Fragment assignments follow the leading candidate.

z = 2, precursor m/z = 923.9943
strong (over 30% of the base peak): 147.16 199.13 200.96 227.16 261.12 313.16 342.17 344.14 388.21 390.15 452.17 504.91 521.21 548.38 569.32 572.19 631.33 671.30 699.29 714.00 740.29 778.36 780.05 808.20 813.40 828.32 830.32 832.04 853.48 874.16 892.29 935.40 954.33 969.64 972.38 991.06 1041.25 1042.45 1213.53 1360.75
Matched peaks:
  147.16 y1+
  227.16 b2-NH3+
  972.38 b8+
  1213.53 b10+
  1360.75 b11+
Peptide: NENFVRPDIQFLNLK (0.90)
Modified residues: none
Molecular formula: C84H131N23O24
Monoisotopic mass: 1845.9737 Da
Explained intensity: 11%
Bond coverage: 4 of 14
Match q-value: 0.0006
From protein: Protein serine/threonine phosphatase (Tery_0619, Q118L2)
Protein positions: 649-663
Order not shown by the fragments: N1-D8, I9-Q10, L12-L14

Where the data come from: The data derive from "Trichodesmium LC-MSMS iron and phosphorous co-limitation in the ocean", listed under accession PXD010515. Organism of origin: Trichodesmium erythraeum IMS101. Cleavage enzyme: trypsin. Instrument used: Orbitrap Fusion. Fragment tolerance: 0.5 m/z.